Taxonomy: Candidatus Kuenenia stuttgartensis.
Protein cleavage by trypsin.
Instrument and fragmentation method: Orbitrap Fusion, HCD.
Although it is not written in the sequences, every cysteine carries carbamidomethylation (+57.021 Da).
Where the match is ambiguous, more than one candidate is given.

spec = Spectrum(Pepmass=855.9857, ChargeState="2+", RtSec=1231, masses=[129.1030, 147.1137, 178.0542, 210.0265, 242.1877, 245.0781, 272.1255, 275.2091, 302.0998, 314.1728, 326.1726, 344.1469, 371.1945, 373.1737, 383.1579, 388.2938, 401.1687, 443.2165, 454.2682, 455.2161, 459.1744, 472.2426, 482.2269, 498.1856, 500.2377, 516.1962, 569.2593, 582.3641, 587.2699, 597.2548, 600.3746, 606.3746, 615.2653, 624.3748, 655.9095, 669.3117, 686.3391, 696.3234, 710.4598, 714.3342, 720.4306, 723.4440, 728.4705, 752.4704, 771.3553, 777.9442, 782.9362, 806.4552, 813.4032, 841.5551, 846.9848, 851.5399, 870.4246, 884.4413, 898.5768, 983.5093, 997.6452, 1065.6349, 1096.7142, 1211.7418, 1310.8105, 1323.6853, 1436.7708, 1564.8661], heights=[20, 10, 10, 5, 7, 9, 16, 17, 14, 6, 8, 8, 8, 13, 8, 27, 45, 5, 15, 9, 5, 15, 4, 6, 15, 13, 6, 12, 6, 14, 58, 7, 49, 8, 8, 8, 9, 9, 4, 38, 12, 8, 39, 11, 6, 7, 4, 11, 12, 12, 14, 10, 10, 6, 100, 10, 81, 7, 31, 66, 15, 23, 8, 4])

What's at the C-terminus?
K, that is, lysine.

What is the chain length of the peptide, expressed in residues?
Residues: 16.

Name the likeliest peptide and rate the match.
VGDEVDVVGIKPDIKK (very strong, 99%)

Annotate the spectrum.
a2 = 129.1030; y1 = 147.1137; int. IK = 242.1877; int. DE = 245.0781; b3 = 272.1255; y2 = 275.2091; int. GDE = 302.0998; int. VDV = 314.1728; int. PDI = 326.1726; int. DEV = 344.1469; int. DVVG = 371.1945; a4 = 373.1737; b4-H2O = 383.1579; y3 = 388.2938; b4 = 401.1687; int. EVDV = 443.2165; int. IKPD = 454.2682; int. DEVD = 459.1744; a5 = 472.2426; b5-H2O = 482.2269; b5 = 500.2377; y5-H2O = 582.3641; a6 = 587.2699; b6-H2O = 597.2548; y5 = 600.3746; y11++ = 606.3746; b6 = 615.2653; y12++ = 655.9095; a7 = 686.3391; b7-H2O = 696.3234; y6-H2O = 710.4598; b7 = 714.3342; y13++ = 720.4306; y6 = 728.4705; y14++ = 777.9442; b15++ = 782.9362; y15++ = 806.4552; b8 = 813.4032; y7 = 841.5551; parent-H2O++ = 846.9848; b9 = 870.4246; y8 = 898.5768; b10 = 983.5093; y9 = 997.6452; y10 = 1096.7142; y11 = 1211.7418; y12 = 1310.8105; b13 = 1323.6853; b14 = 1436.7708; b15 = 1564.8661

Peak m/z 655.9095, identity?
Ion y12++ is the peak at m/z 655.9095: the last 12 residues (VDVVGIKPDIKK), charge 2+.

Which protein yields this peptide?
Elongation factor Tu (tufA, Q1Q123, Kuenenia stuttgartiensis), residues 244 to 259; number of other genes with the same peptide: 1.

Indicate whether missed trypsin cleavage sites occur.
Yes; the enzyme missed 1, after K15.